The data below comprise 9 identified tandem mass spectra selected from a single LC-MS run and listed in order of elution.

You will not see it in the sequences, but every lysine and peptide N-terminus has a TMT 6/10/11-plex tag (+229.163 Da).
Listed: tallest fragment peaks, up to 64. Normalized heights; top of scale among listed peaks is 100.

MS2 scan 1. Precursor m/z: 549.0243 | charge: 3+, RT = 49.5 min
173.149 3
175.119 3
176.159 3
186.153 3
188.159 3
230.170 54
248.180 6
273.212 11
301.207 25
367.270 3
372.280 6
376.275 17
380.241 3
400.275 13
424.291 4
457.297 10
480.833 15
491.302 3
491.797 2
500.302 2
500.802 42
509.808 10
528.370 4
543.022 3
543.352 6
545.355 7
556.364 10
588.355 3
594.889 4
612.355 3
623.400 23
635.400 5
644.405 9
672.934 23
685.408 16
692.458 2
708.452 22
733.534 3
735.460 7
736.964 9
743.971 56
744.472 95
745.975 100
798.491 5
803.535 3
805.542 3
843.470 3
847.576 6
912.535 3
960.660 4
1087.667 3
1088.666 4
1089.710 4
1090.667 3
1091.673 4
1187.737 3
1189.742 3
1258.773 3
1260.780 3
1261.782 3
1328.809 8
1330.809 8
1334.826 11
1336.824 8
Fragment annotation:
m/z 376.275: y1 +K
m/z 733.534: y2 +K
m/z 367.270: y2²⁺
m/z 847.576: y3 +N
m/z 424.291: y3²⁺
m/z 960.660: y4 +L
m/z 480.833: y4²⁺
m/z 1089.710: y5 +E
m/z 545.355: y5²⁺
m/z 594.889: y6²⁺ +V
m/z 623.400: y7²⁺ +G
m/z 672.934: y8²⁺ +V
m/z 301.207: b1 +A
m/z 400.275: b2 +V
m/z 457.297: b3 +G
m/z 556.364: b4 +V
m/z 685.408: b5 +E
m/z 798.491: b6 +L
m/z 912.535: b7 +N
m/z 635.400: b8²⁺ +K
m/z 273.212: a1
m/z 372.280: a2
m/z 528.370: a4
m/z 543.022: precursor-H2O³⁺
m/z 543.352: precursor-NH3³⁺
m/z 230.170: intact tag
Likeliest peptide: AVGVELNKK
How sure: 0.99
Share of listed intensity explained: 38%; Observed mass: 1644.051 Da

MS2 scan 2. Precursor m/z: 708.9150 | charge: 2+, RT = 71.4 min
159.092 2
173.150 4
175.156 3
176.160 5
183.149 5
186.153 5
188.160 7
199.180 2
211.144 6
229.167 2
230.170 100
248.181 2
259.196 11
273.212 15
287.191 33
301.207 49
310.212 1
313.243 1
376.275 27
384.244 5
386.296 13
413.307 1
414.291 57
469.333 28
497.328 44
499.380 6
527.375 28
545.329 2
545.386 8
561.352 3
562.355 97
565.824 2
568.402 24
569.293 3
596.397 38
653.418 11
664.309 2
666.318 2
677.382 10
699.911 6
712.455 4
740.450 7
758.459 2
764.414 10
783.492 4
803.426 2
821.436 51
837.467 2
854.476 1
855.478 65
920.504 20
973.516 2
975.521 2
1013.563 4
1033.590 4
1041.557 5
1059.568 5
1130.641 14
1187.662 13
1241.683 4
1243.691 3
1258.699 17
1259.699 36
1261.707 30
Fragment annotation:
m/z 376.275: y1 +K
m/z 562.355: y2 +W
m/z 677.382: y3 +D
m/z 764.414: y4 +S
m/z 821.436: y5 +G
m/z 920.504: y6 +V
m/z 1033.590: y7 +L
m/z 1130.641: y8 +P
m/z 565.824: y8²⁺
m/z 287.191: b1 +G
m/z 384.244: b2 +P
m/z 497.328: b3 +L
m/z 596.397: b4 +V
m/z 653.418: b5 +G
m/z 740.450: b6 +S
m/z 855.478: b7 +D
m/z 1041.557: b8 +W
m/z 545.329: y2-NH3
m/z 803.426: y5-H2O
m/z 837.467: b7-H2O
m/z 259.196: a1
m/z 469.333: a3
m/z 568.402: a4
m/z 712.455: a6
m/z 1013.563: a8
m/z 699.911: precursor-H2O²⁺
m/z 183.149: PL-CO internal
m/z 211.144: PL internal
m/z 310.212: PLV internal
m/z 569.293: PLVGSD internal
m/z 159.092: Imm-W
m/z 230.170: intact tag
Likeliest peptide: GPLVGSDWK
How sure: 0.99
Share of listed intensity explained: 66%; Observed mass: 1415.815 Da

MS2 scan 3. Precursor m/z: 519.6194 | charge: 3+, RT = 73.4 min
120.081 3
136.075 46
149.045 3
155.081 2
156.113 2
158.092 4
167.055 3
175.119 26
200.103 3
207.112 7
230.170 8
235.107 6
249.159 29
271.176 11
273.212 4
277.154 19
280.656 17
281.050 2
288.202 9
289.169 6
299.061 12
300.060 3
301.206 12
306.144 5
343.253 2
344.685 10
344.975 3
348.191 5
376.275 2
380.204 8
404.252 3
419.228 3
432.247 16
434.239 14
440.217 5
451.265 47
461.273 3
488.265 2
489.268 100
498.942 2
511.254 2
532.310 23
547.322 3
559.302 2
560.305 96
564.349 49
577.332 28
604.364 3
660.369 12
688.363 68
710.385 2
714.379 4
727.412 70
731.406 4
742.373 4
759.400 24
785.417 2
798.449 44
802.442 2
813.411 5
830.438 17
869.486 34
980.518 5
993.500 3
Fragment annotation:
m/z 175.119: y1 +R
m/z 288.202: y2 +I
m/z 451.265: y3 +Y
m/z 564.349: y4 +I
m/z 727.412: y5 +Y
m/z 798.449: y6 +A
m/z 869.486: y7 +A
m/z 301.206: b1 +A
m/z 432.247: b2 +M
m/z 489.268: b3 +G
m/z 560.305: b4 +A
m/z 688.363: b5 +Q
m/z 759.400: b6 +A
m/z 830.438: b7 +A
m/z 993.500: b8 +Y
m/z 158.092: y1-NH3
m/z 271.176: y2-NH3
m/z 434.239: y3-NH3
m/z 547.322: y4-NH3
m/z 710.385: y5-NH3
m/z 980.518: y8-NH3
m/z 742.373: b6-NH3
m/z 813.411: b7-NH3
m/z 273.212: a1
m/z 404.252: a2
m/z 461.273: a3
m/z 532.310: a4
m/z 660.369: a5
m/z 731.406: a6
m/z 802.442: a7
m/z 200.103: AQ internal
m/z 207.112: AY-CO internal
m/z 235.107: AY internal
m/z 249.159: YI-CO internal
m/z 277.154: YI internal
m/z 306.144: AAY internal
m/z 348.191: AYI internal
m/z 419.228: AAYI internal
m/z 440.217: YIY internal
m/z 511.254: AYIY internal
m/z 136.075: Imm-Y
m/z 230.170: intact tag
Likeliest peptide: AMGAQAAYIYIR
How sure: 0.99
Share of listed intensity explained: 87%; Observed mass: 1555.836 Da

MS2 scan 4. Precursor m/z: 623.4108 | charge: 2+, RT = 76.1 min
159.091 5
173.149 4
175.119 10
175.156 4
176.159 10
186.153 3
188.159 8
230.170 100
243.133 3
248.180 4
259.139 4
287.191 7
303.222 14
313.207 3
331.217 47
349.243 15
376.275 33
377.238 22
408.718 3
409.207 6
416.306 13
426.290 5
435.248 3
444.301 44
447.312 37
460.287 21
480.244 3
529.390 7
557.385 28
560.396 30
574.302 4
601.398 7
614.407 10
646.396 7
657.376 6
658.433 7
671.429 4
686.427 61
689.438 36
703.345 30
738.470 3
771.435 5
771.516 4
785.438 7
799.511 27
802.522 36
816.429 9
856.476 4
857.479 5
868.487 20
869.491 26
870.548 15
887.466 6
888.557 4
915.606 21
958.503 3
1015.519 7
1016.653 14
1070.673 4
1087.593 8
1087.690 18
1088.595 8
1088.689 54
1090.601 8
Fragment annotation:
m/z 376.275: y1 +K
m/z 447.312: y2 +A
m/z 560.396: y3 +I
m/z 689.438: y4 +E
m/z 802.522: y5 +I
m/z 915.606: y6 +I
m/z 331.217: b1 +T
m/z 444.301: b2 +I
m/z 557.385: b3 +I
m/z 686.427: b4 +E
m/z 799.511: b5 +I
m/z 870.548: b6 +A
m/z 671.429: y4-H2O
m/z 426.290: b2-H2O
m/z 303.222: a1
m/z 416.306: a2
m/z 529.390: a3
m/z 658.433: a4
m/z 771.516: a5
m/z 614.407: precursor-H2O²⁺
m/z 243.133: IE internal
m/z 230.170: intact tag
Likeliest peptide: TIIEIAK
How sure: 0.99
Share of listed intensity explained: 59%; Observed mass: 1244.807 Da

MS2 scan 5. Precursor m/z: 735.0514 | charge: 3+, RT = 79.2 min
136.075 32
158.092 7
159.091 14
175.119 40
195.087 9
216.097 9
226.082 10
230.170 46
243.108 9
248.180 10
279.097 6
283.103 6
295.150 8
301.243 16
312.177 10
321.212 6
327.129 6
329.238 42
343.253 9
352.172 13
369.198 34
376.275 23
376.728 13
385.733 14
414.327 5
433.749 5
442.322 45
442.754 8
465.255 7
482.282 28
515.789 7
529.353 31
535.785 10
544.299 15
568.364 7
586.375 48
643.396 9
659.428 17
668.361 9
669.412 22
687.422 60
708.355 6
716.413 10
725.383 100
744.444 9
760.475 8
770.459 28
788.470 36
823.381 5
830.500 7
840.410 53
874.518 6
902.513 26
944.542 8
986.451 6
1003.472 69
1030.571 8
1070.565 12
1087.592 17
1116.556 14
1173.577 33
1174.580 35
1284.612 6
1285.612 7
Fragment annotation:
m/z 175.119: y1 +R
m/z 312.177: y2 +H
m/z 369.198: y3 +G
m/z 482.282: y4 +L
m/z 668.361: y5 +W
m/z 725.383: y6 +G
m/z 840.410: y7 +D
m/z 1003.472: y8 +Y
m/z 1116.556: y9 +L
m/z 1173.577: y10 +G
m/z 329.238: b1 +V
m/z 442.322: b2 +I
m/z 529.353: b3 +S
m/z 586.375: b4 +G
m/z 687.422: b5 +T
m/z 788.470: b6 +T
m/z 902.513: b7 +N
m/z 1030.571: b8 +Q
m/z 1087.592: b9 +G
m/z 158.092: y1-NH3
m/z 295.150: y2-NH3
m/z 352.172: y3-NH3
m/z 465.255: y4-NH3
m/z 823.381: y7-NH3
m/z 986.451: y8-NH3
m/z 1284.612: y11-NH3
m/z 568.364: b4-H2O
m/z 669.412: b5-H2O
m/z 770.459: b6-H2O
m/z 1070.565: b9-NH3
m/z 301.243: a1
m/z 414.327: a2
m/z 659.428: a5
m/z 760.475: a6
m/z 874.518: a7
m/z 195.087: GH internal
m/z 216.097: TN internal
m/z 243.108: NQ internal
m/z 279.097: YD internal
m/z 136.075: Imm-Y
m/z 159.091: Imm-W
m/z 230.170: intact tag
m/z 1174.580: y10 iso1
m/z 1285.612: y11-NH3 iso1
Likeliest peptide: VISGTTNQGLYDGWLGHR
How sure: 0.99
Share of listed intensity explained: 84%; Observed mass: 2202.132 Da

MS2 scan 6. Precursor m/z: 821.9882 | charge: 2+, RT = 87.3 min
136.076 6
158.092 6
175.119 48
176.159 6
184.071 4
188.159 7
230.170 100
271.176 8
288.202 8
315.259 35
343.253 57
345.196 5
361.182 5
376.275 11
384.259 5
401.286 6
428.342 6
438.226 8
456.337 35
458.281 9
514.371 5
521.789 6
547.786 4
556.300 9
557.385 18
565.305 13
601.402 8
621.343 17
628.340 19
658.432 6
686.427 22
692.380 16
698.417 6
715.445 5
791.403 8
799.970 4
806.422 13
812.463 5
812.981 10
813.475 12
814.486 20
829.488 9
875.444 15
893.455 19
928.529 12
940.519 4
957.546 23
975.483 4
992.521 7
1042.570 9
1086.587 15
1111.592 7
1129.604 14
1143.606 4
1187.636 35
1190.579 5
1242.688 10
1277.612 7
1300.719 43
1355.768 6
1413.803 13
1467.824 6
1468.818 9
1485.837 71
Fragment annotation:
m/z 175.119: y1 +R
m/z 288.202: y2 +L
m/z 401.286: y3 +L
m/z 514.371: y4 +L
m/z 601.402: y5 +S
m/z 715.445: y6 +N
m/z 829.488: y7 +N
m/z 957.546: y8 +Q
m/z 1086.587: y9 +E
m/z 1187.636: y10 +T
m/z 1300.719: y11 +L
m/z 343.253: b1 +L
m/z 456.337: b2 +L
m/z 557.385: b3 +T
m/z 686.427: b4 +E
m/z 814.486: b5 +Q
m/z 928.529: b6 +N
m/z 1042.570: b7 +N
m/z 1129.604: b8 +S
m/z 1242.688: b9 +L
m/z 1355.768: b10 +L
m/z 158.092: y1-NH3
m/z 271.176: y2-NH3
m/z 384.259: y3-NH3
m/z 698.417: y6-NH3
m/z 812.463: y7-NH3
m/z 940.519: y8-NH3
m/z 1111.592: b8-H2O
m/z 315.259: a1
m/z 428.342: a2
m/z 658.432: a4
m/z 812.981: precursor-H2O²⁺
m/z 813.475: precursor-NH3²⁺
m/z 230.170: intact tag
Likeliest peptide: LLTEQNNSLLLR
How sure: 0.99
Share of listed intensity explained: 65%; Observed mass: 1641.962 Da

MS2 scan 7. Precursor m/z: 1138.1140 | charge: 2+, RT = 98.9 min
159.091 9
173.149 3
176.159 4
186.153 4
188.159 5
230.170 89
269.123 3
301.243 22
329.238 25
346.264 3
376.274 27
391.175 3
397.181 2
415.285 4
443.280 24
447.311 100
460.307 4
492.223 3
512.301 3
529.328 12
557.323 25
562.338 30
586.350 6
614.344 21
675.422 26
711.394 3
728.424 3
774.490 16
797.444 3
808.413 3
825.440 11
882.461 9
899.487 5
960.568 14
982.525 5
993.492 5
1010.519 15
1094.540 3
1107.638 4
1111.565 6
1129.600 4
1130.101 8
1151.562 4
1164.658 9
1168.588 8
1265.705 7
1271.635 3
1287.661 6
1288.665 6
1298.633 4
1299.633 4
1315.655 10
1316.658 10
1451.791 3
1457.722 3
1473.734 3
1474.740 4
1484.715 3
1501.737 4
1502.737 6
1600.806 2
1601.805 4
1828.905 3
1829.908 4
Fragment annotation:
m/z 376.274: y1 +K
m/z 447.311: y2 +A
m/z 562.338: y3 +D
m/z 675.422: y4 +I
m/z 774.490: y5 +V
m/z 960.568: y6 +W
m/z 1107.638: y7 +F
m/z 1164.658: y8 +G
m/z 1265.705: y9 +T
m/z 329.238: b1 +V
m/z 443.280: b2 +N
m/z 557.323: b3 +N
m/z 614.344: b4 +G
m/z 711.394: b5 +P
m/z 825.440: b6 +N
m/z 882.461: b7 +G
m/z 1010.519: b8 +Q
m/z 1111.565: b9 +T
m/z 1168.588: b10 +G
m/z 1315.655: b11 +F
m/z 1501.737: b12 +W
m/z 1600.806: b13 +V
m/z 1828.905: b15 +ID
m/z 808.413: b6-NH3
m/z 993.492: b8-NH3
m/z 1094.540: b9-NH3
m/z 1151.562: b10-NH3
m/z 1298.633: b11-NH3
m/z 1484.715: b12-NH3
m/z 301.243: a1
m/z 415.285: a2
m/z 529.328: a3
m/z 586.350: a4
m/z 797.444: a6
m/z 982.525: a8
m/z 1287.661: a11
m/z 1473.734: a12
m/z 1129.600: precursor-NH3²⁺
m/z 269.123: NGP internal
m/z 391.175: GFW internal
m/z 397.181: PNGQ internal
m/z 492.223: TGFW internal
m/z 159.091: Imm-W
m/z 230.170: intact tag
m/z 1130.101: precursor-NH3²⁺ iso1
m/z 1288.665: a11 iso1
m/z 1299.633: b11-NH3 iso1
m/z 1316.658: b11 iso1
m/z 1474.740: a12 iso1
m/z 1502.737: b12 iso1
m/z 1601.805: b13 iso1
m/z 1829.908: b15 iso1
Likeliest peptide: VNNGPNGQTGFWVIDAK
How sure: 0.99
Share of listed intensity explained: 94%; Observed mass: 2274.213 Da

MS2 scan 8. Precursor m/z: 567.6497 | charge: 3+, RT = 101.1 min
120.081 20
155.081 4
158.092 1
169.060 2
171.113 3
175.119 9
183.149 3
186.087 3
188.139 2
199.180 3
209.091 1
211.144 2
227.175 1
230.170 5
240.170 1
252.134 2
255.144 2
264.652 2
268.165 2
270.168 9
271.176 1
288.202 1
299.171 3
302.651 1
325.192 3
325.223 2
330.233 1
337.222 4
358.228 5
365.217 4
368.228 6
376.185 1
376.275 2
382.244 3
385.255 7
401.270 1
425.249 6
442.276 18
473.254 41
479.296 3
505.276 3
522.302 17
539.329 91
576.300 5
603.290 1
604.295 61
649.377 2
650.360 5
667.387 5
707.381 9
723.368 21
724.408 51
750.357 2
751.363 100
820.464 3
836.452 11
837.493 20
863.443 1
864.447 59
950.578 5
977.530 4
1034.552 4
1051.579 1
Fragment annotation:
m/z 175.119: y1 +R
m/z 288.202: y2 +L
m/z 385.255: y3 +P
m/z 442.276: y4 +G
m/z 539.329: y5 +P
m/z 270.168: y5²⁺
m/z 667.387: y6 +Q
m/z 724.408: y7 +G
m/z 837.493: y8 +L
m/z 950.578: y9 +L
m/z 358.228: b1 +Q
m/z 473.254: b2 +D
m/z 604.295: b3 +M
m/z 751.363: b4 +F
m/z 864.447: b5 +L
m/z 977.530: b6 +L
m/z 1034.552: b7 +G
m/z 158.092: y1-NH3
m/z 271.176: y2-NH3
m/z 368.228: y3-NH3
m/z 425.249: y4-NH3
m/z 522.302: y5-NH3
m/z 650.360: y6-NH3
m/z 707.381: y7-NH3
m/z 820.464: y8-NH3
m/z 330.233: a1
m/z 576.300: a3
m/z 723.368: a4
m/z 836.452: a5
m/z 155.081: PG internal
m/z 171.113: LG internal
m/z 183.149: PL-CO internal
m/z 186.087: GQ internal
m/z 199.180: LL-CO internal
m/z 211.144: PL internal
m/z 227.175: LL internal
m/z 252.134: PGP internal
m/z 268.165: GPL internal
m/z 299.171: LGQ internal
m/z 365.217: PGPL internal
m/z 120.081: Imm-F
m/z 230.170: intact tag
Likeliest peptide: QDMFLLGQPGPLR
How sure: 0.99
Share of listed intensity explained: 94%; Observed mass: 1699.927 Da

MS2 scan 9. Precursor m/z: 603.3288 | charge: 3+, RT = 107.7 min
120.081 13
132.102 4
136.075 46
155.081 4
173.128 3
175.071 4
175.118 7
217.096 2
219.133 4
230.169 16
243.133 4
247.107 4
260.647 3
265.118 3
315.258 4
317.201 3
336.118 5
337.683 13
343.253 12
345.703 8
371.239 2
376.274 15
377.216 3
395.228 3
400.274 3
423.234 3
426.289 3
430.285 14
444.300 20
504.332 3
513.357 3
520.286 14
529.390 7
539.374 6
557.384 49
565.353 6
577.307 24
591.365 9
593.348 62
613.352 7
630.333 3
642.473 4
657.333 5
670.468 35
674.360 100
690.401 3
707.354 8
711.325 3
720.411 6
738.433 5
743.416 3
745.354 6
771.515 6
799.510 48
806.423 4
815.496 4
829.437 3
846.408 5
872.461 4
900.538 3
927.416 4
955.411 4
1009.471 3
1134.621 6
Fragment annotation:
m/z 175.118: y1 +R
m/z 423.234: y3 +TF
m/z 520.286: y4 +P
m/z 260.647: y4²⁺
m/z 577.307: y5 +G
m/z 674.360: y6 +P
m/z 337.683: y6²⁺
m/z 846.408: y8 +GD
m/z 1009.471: y9 +Y
m/z 343.253: b1 +L
m/z 444.300: b2 +T
m/z 557.384: b3 +L
m/z 670.468: b4 +L
m/z 799.510: b5 +E
m/z 1134.621: b8 +YGD
m/z 657.333: y6-NH3
m/z 426.289: b2-H2O
m/z 539.374: b3-H2O
m/z 315.258: a1
m/z 529.390: a3
m/z 642.473: a4
m/z 771.515: a5
m/z 155.081: PG internal
m/z 243.133: LE internal
m/z 336.118: YGD internal
m/z 120.081: Imm-F
m/z 136.075: Imm-Y
m/z 230.169: intact tag
Likeliest peptide: LTLLEYGDPGPTFR
How sure: 0.99
Share of listed intensity explained: 67%; Observed mass: 1806.965 Da

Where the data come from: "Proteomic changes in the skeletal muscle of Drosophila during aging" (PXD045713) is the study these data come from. Species sampled: Drosophila melanogaster. Sample conditions: run type: fraction series; strain: w1118; material: thorax (skeletal muscle), male; mixed conditions: age 1 week and 8 weeks; fraction: 2. Peptides were produced with trypsin as the protease. Data were collected with HCD fragmentation on Orbitrap Fusion.